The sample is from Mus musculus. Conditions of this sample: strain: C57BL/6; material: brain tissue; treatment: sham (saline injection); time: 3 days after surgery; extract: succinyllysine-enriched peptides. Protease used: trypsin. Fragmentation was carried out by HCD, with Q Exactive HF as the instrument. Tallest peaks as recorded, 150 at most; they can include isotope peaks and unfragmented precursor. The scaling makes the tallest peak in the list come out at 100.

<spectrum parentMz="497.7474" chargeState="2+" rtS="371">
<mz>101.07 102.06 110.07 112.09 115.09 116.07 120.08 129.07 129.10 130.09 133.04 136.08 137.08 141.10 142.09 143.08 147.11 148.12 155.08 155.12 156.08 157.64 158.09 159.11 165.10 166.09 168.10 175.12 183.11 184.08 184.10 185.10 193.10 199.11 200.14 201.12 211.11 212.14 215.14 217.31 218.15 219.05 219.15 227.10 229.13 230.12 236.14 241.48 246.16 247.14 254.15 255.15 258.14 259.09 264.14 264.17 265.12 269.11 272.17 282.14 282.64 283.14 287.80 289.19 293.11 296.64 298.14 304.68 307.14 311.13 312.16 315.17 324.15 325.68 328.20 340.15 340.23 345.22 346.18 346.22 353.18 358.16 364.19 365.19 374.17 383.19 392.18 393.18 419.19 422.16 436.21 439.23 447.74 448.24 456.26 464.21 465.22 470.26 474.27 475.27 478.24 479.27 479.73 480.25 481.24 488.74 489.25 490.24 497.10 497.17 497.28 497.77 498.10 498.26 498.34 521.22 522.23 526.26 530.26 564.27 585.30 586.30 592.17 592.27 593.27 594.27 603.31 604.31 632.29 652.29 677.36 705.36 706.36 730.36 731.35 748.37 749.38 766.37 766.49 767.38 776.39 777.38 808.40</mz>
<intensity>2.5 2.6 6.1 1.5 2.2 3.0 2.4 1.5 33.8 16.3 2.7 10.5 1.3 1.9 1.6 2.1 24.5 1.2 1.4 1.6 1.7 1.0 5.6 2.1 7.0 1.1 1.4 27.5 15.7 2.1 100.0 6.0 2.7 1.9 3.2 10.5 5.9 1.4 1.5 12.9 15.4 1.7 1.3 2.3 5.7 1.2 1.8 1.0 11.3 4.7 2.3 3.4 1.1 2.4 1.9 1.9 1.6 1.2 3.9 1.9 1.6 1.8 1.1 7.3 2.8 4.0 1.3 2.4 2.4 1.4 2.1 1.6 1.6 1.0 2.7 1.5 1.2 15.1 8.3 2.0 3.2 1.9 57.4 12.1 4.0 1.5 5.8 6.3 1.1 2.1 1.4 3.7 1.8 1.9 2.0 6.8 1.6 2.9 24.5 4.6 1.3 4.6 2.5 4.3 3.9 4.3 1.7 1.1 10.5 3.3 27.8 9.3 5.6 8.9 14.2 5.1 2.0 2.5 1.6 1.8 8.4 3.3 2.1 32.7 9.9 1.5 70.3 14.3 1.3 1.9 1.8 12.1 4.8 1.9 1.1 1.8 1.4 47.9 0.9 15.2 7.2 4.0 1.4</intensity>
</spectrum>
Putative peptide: K(succ)YEEVAR (confidence 99%)
Mods: succinylation on K1; Chemical formula: C43H67N11O16; Calculated monoisotopic mass: 993.4767 Da; Intensity explained: 40%; Bonds covered: 6 of 6; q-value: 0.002
Fragment annotation:
102.06: imm E
112.09: imm R-NH3
136.08: imm Y
137.08: imm Y+i
158.09: y1-NH3
175.12: y1
201.12: a1
229.13: y2-NH3
246.16: y2
259.09: int EE
265.12: int YE-CO
293.11: int YE
328.20: y3-NH3
340.15: int EEV-H2O
345.22: y3
358.16: int EEV
364.19: a2
365.19: a2+i
374.17: b2-H2O
392.18: b2
422.16: int YEE
456.26: y4-H2O
474.27: y4
475.27: y4+i
488.74: p-H2O^2
489.25: p-H2O^2+i
521.22: b3
522.23: b3+i
585.30: y5-H2O
586.30: y5-H2O+i
603.31: y5
604.31: y5+i
766.37: y6
767.38: y6+i